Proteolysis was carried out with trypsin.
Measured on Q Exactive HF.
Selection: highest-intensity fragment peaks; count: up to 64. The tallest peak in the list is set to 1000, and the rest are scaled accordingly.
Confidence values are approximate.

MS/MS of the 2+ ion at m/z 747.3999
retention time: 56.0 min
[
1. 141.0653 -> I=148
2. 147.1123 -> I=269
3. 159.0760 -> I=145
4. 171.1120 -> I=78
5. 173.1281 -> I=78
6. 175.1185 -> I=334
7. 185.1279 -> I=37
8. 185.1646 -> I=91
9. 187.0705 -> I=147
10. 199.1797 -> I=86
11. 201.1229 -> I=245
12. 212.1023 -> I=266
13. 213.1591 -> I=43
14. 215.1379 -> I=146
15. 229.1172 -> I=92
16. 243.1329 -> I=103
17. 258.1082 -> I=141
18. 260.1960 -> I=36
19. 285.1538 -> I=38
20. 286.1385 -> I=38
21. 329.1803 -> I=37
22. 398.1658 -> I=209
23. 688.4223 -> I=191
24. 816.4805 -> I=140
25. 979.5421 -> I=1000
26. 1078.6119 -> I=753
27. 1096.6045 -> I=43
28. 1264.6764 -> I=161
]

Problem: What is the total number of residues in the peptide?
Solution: A total of 14 residues.

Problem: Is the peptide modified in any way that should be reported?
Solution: No, nothing to report.

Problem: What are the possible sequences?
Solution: GTADAVYQSLDIIK
Reliability: 99%
Runners-up: -

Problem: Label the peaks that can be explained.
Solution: y1 at 147.1123, y2 at 260.1960, y6 at 688.4223, y7 at 816.4805, y8 at 979.5421, y9 at 1078.6119, y11 at 1264.6764, b2 at 159.0760, b2-H2O at 141.0653, b3-H2O at 212.1023, b5-H2O at 398.1658, internal-AV at 171.1120, internal-SL-CO at 173.1281, internal-AD at 187.0705, internal-SL at 201.1229, internal-LD at 229.1172, internal-ADA at 258.1082, internal-DAV at 286.1385, internal-QSL at 329.1803

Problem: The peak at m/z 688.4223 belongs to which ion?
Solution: m/z 688.4223 corresponds to y6, i.e. the last 6 residues (SLDIIK), charge 1+.

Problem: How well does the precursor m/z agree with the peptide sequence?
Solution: We calculate m/z 747.3959, so the error is +5.3 ppm.

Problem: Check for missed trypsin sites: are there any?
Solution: None were missed.

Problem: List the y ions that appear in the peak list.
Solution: y1, y2, y6, y7, y8, y9 and y11.